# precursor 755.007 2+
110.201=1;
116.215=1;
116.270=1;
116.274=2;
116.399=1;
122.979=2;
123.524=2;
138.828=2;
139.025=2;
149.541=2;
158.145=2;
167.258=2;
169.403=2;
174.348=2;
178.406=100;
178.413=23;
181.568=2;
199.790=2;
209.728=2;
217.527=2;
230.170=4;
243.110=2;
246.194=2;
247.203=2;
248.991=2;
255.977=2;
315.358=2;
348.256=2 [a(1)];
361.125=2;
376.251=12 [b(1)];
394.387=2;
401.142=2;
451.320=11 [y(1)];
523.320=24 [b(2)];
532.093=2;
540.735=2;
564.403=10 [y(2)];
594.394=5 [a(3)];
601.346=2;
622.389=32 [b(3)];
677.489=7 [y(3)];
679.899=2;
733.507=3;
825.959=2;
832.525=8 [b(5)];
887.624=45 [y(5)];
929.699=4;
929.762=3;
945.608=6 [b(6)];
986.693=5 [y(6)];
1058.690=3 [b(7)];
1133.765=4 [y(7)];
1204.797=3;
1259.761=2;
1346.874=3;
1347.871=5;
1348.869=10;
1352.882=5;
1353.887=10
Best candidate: (tmtpro)-AFVPLLLK(tmtpro)
ID confidence: 99%
Not ruled out: none found
Molecular formula: C62[13C]14H127N11[15N]4O15 | Backbone bonds with an ion: 6 of 7 | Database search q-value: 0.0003 | Protein's organism: Homo sapiens | Observed mass: 1507.999 Da | Termini: one end was not made by the enzyme

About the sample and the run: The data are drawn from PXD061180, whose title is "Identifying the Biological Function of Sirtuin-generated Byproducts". Species of origin: Homo sapiens. Experimental condition: strain: HCT116; material: cell lysate; extract: soluble fraction after 48-58 °C heat gradient; multiplexed treatments: water control, O-acetyl-ADP-ribose, ADP-ribose, nicotinamide, NAD, AMP (1 mM each). Cleaved with trypsin. Mass spectrometer: Orbitrap Fusion Lumos. Fragmentation method: HCD.